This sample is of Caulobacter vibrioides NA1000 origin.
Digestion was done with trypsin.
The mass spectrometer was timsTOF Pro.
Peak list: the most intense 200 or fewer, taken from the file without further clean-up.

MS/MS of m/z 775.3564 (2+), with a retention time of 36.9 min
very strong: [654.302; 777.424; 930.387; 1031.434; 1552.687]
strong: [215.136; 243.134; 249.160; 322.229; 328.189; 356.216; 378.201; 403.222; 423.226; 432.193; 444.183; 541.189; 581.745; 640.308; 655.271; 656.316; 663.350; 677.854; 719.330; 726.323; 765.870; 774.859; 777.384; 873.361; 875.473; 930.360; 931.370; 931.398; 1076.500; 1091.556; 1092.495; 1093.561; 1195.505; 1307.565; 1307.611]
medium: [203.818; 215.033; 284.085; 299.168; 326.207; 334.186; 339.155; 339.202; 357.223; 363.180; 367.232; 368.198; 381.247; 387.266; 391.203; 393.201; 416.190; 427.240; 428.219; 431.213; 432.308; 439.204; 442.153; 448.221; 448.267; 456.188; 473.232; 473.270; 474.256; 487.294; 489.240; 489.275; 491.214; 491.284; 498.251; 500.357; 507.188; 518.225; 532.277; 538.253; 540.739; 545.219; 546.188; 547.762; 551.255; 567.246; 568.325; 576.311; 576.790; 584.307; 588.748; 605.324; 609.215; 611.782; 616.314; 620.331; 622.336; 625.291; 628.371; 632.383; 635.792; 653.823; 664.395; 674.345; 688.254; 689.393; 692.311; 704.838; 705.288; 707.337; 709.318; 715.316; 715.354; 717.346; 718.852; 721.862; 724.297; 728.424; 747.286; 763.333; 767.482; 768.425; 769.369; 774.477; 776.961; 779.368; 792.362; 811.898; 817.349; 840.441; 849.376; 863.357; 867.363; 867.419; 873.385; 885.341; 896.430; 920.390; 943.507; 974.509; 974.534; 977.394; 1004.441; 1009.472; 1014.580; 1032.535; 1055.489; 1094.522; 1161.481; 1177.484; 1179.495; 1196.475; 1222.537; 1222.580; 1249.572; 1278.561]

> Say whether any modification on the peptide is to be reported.
No modification to report.

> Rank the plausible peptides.
LELYTGGYDDFEK [high, 99%]

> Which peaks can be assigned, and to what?
- a(2), 215.136
- b(2), 243.134
- b(3), 356.216
- b(3) M+1, 357.223
- int(LYT), 378.201
- y(3), 423.226
- y(4), 538.253
- y(10)-H2O++, 588.748
- b(5), 620.331
- y(11)++, 654.302
- y(7), 873.361
- y(8), 930.387
- y(8) M+1, 931.398
- y(9), 1031.434
- y(10)-NH3, 1177.484
- y(11), 1307.565

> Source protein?
ABC transporter ATP-binding protein (CCNA_01769, A0A0H3C913), residues 220 to 232.

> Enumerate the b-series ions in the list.
b2, b3 and b5.

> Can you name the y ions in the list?
y3, y4, y7, y8, y9 and y11.